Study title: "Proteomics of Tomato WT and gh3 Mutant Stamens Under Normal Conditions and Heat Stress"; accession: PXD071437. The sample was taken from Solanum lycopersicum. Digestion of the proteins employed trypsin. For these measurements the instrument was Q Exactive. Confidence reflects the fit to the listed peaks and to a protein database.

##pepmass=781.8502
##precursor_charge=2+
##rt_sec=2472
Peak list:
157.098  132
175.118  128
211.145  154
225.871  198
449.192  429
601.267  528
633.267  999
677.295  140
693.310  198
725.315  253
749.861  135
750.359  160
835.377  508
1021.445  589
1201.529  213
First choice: IPSPM(+15.99)GESAIDC(+57.02)NR (almost certain, 99%)
Modified residues: oxidation on M5 and carbamidomethylation on C12 | Calculated mass: 1561.6865 Da | Error: -0.4 ppm | Share of listed intensity explained: 87% | Cleavages seen: 8 of 13 | Observed mass: 1561.686 Da
Ion assignments: 175.118: y1 +R, 449.192: y3 +C(+57.02)N, 677.295: y5 +ID, 835.377: y7 +SA, 1021.445: y9 +GE, 633.267: y11^2 +PM(+15.99), 725.315: y13^2 +PS, 211.145: b2 +IP, 1201.529: y11-64, 601.267: y11-64^2, 693.310: y13-64^2